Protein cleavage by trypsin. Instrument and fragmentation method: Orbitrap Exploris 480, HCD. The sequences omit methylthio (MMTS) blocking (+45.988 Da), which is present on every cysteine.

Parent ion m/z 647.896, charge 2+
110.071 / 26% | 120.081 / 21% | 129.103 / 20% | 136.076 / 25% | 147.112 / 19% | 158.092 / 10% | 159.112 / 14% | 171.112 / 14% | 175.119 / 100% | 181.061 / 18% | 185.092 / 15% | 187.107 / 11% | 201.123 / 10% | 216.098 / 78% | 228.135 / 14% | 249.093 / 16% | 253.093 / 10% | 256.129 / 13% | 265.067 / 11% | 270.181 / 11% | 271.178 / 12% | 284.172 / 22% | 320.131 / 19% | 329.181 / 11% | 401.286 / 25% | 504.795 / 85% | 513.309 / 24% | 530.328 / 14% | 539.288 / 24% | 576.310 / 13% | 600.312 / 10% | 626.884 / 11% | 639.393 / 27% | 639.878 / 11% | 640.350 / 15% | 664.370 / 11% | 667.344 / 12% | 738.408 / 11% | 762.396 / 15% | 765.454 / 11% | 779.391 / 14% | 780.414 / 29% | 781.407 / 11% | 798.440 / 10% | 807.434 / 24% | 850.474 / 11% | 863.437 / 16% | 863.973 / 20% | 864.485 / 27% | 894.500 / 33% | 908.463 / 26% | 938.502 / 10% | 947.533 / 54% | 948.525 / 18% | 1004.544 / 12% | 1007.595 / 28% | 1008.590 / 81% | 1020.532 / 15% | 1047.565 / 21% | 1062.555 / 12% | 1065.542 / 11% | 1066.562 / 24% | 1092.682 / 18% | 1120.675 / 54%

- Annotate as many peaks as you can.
  175.119  y1
401.286  y3
530.328  y4
513.309  y8 2+
171.112  b2
270.181  b3
765.454  b7
894.500  b8
1007.595  b9
1120.675  b10
158.092  y1-NH3
271.178  y2-NH3
798.440  y6-NH3
1008.590  y8-NH3
504.795  y8-NH3 2+
1092.682  a10
738.408  PIREEL internal

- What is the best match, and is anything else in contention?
  LGVPIREELLR
Est. probability: 99%

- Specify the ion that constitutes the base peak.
  The annotation at m/z 175.119 is y1, which stands for the last residue (R), charge 1+.

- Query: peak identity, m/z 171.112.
  It is b2 at m/z 171.112: the first 2 residues (LG), charge 1+.

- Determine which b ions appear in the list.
  b2, b3, b7, b8, b9 and b10.